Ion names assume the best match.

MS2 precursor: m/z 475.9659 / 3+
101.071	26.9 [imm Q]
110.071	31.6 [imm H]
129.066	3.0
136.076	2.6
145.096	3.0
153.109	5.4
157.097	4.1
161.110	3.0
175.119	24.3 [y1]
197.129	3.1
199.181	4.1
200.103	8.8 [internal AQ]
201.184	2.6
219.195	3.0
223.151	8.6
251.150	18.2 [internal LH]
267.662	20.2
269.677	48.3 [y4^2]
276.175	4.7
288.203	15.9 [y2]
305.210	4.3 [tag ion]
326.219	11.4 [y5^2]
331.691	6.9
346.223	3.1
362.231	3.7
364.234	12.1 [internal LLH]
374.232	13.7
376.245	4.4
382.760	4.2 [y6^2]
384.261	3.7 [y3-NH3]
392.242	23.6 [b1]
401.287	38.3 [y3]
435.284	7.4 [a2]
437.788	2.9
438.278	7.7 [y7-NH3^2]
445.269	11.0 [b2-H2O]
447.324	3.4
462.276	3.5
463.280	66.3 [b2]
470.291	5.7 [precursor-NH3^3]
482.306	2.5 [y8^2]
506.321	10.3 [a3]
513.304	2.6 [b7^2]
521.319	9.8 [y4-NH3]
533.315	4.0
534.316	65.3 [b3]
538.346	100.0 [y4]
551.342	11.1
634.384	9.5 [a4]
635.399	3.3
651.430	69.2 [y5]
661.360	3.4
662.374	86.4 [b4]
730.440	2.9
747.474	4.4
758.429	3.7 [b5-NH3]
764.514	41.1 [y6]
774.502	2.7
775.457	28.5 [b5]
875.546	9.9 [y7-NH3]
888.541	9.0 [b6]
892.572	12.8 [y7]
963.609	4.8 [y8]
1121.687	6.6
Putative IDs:
1) (itraq8)-SAAQLLHLLR, 0.99
PTMs: an iTRAQ 8-plex tag on the N-terminus
Calculated mass: 1424.8770 Da
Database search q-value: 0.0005
Protein's organism: Phaeodactylum tricornutum
Stretches of unproven order: none

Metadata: Organism(s): Phaeodactylum tricornutum. Sample conditions: material: cells. The peptides come from proteins digested with trypsin. The mass spectrometer was LTQ Orbitrap Velos.